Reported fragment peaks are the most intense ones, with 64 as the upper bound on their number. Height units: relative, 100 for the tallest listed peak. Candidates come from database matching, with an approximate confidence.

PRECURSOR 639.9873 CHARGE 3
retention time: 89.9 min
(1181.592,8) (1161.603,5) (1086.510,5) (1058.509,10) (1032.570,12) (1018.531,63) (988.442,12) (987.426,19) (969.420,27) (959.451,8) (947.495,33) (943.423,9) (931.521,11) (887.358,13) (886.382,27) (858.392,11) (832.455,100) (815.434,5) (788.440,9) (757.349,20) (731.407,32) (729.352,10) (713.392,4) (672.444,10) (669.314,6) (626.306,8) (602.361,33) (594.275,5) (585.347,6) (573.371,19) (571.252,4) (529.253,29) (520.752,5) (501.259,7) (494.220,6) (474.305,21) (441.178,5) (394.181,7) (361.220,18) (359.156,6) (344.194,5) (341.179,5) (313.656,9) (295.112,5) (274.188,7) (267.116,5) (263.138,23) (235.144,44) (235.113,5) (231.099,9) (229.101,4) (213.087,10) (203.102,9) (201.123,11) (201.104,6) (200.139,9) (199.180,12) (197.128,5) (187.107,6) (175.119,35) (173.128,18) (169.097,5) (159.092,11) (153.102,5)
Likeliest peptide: GRWEPMETVTEQISVR
Match confidence: firm, 99%
Chemical formula: C82H132N24O27S
Theoretical neutral mass: 1916.9414 Da
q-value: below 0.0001
Observed mass: 1916.940 Da
Peak labels: 159.092 (W immonium); 169.097 (internal-SV-H2O); 173.128 (internal-TV-CO); 175.119 (y1); 187.107 (internal-SV); 201.123 (internal-TV); 203.102 (internal-ET-CO); 213.087 (internal-ET-H2O); 229.101 (internal-PM); 231.099 (internal-ET); 274.188 (y2); 313.656 (b5++); 344.194 (y3-NH3); 359.156 (internal-TEQ); 361.220 (y3); 474.305 (y4); 494.220 (b8++); 501.259 (a4); 529.253 (b4); 594.275 (b10++); 602.361 (y5); 626.306 (b5); 713.392 (y6-H2O); 729.352 (a6); 731.407 (y6); 757.349 (b6); 815.434 (y7-NH3); 832.455 (y7); 858.392 (a7); 886.382 (b7); 931.521 (y8); 969.420 (b8-H2O); 987.426 (b8); 1032.570 (y9); 1058.509 (a9); 1086.510 (b9); 1161.603 (y10)

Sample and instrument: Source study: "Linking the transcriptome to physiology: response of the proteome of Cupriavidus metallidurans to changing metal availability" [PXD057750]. The sample was taken from Cupriavidus metallidurans CH34. Recorded for this sample: medium: Tris-buffered mineral salt medium with sodium gluconate. Digestion of the proteins employed trypsin. Instrument = Orbitrap Exploris 480; fragmentation = HCD.